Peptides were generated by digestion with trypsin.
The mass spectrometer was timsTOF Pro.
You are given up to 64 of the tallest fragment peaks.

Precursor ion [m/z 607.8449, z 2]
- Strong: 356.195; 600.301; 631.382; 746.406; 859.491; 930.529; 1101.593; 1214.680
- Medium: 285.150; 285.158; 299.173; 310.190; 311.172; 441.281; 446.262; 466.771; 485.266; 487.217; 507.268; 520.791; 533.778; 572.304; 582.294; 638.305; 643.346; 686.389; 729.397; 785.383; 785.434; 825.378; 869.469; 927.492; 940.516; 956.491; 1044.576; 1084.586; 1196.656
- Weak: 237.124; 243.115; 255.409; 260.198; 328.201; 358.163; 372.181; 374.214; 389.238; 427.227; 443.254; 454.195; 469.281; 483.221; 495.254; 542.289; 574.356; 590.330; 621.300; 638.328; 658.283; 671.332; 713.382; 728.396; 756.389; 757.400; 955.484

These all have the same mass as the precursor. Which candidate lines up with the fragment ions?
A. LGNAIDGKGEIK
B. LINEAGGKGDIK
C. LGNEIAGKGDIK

The answer is A, LGNAIDGKGEIK. Compare the matched b and y ions: 14 for A, 3 for B and 6 for C.

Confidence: 99%
Peaks accounted for: y2 (260.198) | b3 (285.158) | int. NAI (299.173) | a4 (328.201) | b4 (356.195) | y3 (389.238) | a5 (441.281) | y4 (446.262) | b5 (469.281) | y11-H2O++ (542.289) | y5 (574.356) | y6 (631.382) | y7-H2O (728.396) | y7 (746.406) | y8 (859.491) | a10 (927.492) | y9 (930.529) | b10 (955.484) | y10 (1044.576) | y11 (1101.593) | precursor (1214.680)